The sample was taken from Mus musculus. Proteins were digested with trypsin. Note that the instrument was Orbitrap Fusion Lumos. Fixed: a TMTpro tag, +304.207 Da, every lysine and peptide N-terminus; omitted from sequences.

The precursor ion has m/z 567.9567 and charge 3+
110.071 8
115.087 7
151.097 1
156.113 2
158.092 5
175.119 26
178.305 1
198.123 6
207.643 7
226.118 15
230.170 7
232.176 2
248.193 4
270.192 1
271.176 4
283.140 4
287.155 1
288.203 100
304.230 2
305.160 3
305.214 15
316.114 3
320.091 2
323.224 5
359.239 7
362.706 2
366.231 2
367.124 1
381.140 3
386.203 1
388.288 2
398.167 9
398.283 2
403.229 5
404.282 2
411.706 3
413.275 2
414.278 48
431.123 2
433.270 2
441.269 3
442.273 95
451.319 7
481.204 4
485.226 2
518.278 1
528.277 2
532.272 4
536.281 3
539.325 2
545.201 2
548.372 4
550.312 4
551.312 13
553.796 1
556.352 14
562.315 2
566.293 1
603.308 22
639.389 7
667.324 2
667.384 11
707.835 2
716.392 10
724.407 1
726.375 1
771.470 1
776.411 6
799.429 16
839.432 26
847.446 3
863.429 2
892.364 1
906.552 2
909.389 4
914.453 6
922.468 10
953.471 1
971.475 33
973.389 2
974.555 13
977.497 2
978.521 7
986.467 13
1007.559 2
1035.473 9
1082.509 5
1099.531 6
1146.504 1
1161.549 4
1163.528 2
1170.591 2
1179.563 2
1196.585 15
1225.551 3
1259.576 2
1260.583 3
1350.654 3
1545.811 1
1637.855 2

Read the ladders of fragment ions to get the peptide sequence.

The precursor appears at m/z 567.9567 with charge 3+; its neutral mass is 1700.848 Da.

Series: y; read from: C-terminus; start: water plus a proton (19.018):
y1 175.119: +156.101 = R
y2 288.203: +113.084 = L/I
y3 403.229: +115.026 = D
y4 532.272: +129.043 = E
y5 603.308: +71.036 = A
y6 716.392: +113.084 = L/I
y7 863.429: +147.037 = M(+15.99)
y9 1035.473: +172.044 = a gap (could be D + G, in either order)
y10 1163.528: +128.055 = Q
y11 1260.583: +97.055 = P
MH+ exceeds the last y ion by 441.27, corresponding to H with the terminal +304.21

b series, read from the N-terminus, beginning at a proton (1.007):
b1 442.273: +441.266 = H with the terminal +304.21
b2 539.325: +97.052 = P
b3 667.384: +128.059 = Q
b4 724.407: +57.023 = G
b5 839.432: +115.025 = D
b6 986.467: +147.035 = M(+15.99)
b8 1170.591: +184.124 = a gap (could be A + L/I, in either order)

The peptide assignment is HPQGDM(ox)IAEDIR, for which the calculated mass is 1700.848 Da. Caveat: nothing in these steps tells L from I.

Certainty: confident
Explained peaks:
288.203	y2
442.273	b1
414.278	a1
971.475	y9-CH4SO
175.119	y1
839.432	b5
603.308	y5
799.429	y7-CH4SO
305.214	tag ion
1196.585	y11-CH4SO
226.118	internal PQ
986.467	b6
667.384	b3
716.392	y6
922.468	b6-CH4SO
398.167	internal PQGD
1035.473	y9
110.071	H immonium
639.389	a3
198.123	internal PQ-CO
1099.531	y10-CH4SO
914.453	y8-CH4SO
403.229	y3
158.092	y1-NH3
271.176	y2-NH3
283.140	internal PQG
532.272	y4
411.706	b5-NH3^2
316.114	internal AED
1350.654	b10-CH4SO
1260.583	y11
320.091	internal GDM(ox)
863.429	y7
362.706	b4^2
485.226	b6-NH3^2
545.201	internal PQGDM(ox)
1163.528	y10
707.835	b10^2
539.325	b2
1170.591	b8
386.203	y3-NH3
270.192	y2-H2O
724.407	b4
1146.504	y10-NH3